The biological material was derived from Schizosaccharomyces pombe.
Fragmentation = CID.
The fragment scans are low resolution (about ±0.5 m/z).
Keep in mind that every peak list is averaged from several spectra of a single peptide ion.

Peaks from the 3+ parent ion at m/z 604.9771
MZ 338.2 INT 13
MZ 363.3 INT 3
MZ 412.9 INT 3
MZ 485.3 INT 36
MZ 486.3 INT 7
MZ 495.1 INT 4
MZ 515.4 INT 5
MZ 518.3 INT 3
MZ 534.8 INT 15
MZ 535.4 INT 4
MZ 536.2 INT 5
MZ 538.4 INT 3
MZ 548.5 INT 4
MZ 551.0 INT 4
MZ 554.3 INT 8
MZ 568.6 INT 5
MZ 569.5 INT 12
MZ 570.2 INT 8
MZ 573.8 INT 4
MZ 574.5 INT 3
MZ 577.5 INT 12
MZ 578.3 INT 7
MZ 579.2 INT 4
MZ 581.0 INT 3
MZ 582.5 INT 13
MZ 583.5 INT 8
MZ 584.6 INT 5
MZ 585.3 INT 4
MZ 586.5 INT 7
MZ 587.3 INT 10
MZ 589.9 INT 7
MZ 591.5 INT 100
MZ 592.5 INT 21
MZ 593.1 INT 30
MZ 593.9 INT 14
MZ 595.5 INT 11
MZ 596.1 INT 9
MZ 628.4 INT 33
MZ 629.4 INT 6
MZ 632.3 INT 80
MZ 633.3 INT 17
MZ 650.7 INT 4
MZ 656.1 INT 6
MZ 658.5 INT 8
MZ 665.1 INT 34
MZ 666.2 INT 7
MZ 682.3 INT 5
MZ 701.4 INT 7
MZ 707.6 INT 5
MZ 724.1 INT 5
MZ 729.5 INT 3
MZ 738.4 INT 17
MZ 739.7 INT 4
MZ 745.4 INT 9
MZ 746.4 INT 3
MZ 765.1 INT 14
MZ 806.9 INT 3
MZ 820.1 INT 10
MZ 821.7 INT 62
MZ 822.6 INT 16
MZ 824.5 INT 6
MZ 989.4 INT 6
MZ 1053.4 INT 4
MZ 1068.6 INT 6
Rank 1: KQEEIPVDELFFYR
ID confidence: 0.99
Formula: C85H125N19O25 | Protein: Uncharacterized protein C4F10.09c (SPAC4F10.09c, O36021) | Protein positions: 683-696
Peak annotations: 338.2: y(2), 412.9: b(7)++, 485.3: y(3), 486.3: y(3) M+1, 515.4: b(4), 534.8: b(9)++, 582.5: b(10)-H2O++, 591.5: b(10)++, 593.1: y(9)++, 628.4: b(5), 629.4: b(5) M+1, 632.3: y(4), 633.3: y(4) M+1, 665.1: b(11)++, 738.4: b(12)++, 745.4: y(5), 746.4: y(5) M+1, 820.1: b(13)++, 824.5: b(7), 989.4: y(7), 1068.6: b(9)